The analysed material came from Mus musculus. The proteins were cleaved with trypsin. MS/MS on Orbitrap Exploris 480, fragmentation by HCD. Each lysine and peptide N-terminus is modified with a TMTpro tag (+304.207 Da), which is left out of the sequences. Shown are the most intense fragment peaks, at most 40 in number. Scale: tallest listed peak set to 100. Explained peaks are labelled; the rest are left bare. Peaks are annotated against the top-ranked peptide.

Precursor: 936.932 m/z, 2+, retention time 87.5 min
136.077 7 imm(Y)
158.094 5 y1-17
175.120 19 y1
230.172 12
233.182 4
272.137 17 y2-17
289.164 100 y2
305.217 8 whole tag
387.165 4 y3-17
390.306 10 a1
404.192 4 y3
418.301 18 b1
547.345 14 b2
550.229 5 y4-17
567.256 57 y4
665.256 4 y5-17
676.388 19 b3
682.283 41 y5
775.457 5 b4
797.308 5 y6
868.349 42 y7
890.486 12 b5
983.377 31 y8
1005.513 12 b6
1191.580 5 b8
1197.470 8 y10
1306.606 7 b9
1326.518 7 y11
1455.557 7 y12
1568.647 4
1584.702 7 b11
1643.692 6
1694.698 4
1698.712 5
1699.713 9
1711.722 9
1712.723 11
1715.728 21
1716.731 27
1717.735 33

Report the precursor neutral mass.
1871.849 Da, from (m/z − 1.00728) × 2.

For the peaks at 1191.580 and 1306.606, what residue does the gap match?
The difference is 115.026, which corresponds to aspartate (D), residue mass 115.027.

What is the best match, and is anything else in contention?
* LEEVDDADDYDNR: 99%

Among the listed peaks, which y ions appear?
y1, y2, y3, y4, y5, y6, y7, y8, y10, y11 and y12.

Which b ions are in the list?
b1, b2, b3, b4, b5, b6, b8, b9 and b11.

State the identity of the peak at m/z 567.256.
At m/z 567.256: y4, corresponding to the last 4 residues (YDNR), charge 1+.

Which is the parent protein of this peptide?
Calpain-1 catalytic subunit (Capn1, O35350), residues 401 to 413.